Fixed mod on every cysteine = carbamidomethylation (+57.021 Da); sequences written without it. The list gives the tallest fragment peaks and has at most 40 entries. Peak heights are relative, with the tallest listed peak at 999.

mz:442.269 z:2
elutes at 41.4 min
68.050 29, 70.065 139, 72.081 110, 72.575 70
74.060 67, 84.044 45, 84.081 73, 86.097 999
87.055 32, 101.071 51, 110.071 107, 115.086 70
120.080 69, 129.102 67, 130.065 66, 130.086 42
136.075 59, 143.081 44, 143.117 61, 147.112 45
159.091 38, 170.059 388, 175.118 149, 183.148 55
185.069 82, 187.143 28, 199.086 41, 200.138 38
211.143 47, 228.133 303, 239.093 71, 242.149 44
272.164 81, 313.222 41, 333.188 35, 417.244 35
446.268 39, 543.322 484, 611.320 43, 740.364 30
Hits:
#1 GGLIPIASR (99%)
PTMs: none
Chemical formula: C39H70N12O11
Monoisotopic mass: 882.5287 Da
Share of listed intensity explained: 56%
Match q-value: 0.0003
Source protein: Outer membrane lipoprotein-sorting protein (NITMOv2_1466, A0A0K2GAB4)
Location: 81-89
Taxon: Nitrospira moscoviensis
Neutral mass: 882.523 Da
Annotation: y1 = 175.12, y3 = 333.19, y4 = 446.27, y5 = 543.32, y5(2+) = 272.16, b3 = 228.13, a2 = 87.06, a3 = 200.14, internal IP-CO = 183.15, internal IP = 211.14, imm(P) = 70.07, imm(L/I) = 86.10

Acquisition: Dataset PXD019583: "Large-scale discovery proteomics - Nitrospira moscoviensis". The biological source of the sample is Nitrospira moscoviensis. Sample details: run type: fraction series; strain: M-1; genome: NZ_CP011801.1; material: cells; medium: NOB mineral salts medium with nitrite; setting: membrane bioreactor, steady state; extract: soluble protein fraction, high pH reversed-phase fractionated; fraction: high pH fraction 5. The digestion used trypsin. Instrument of acquisition: Q Exactive.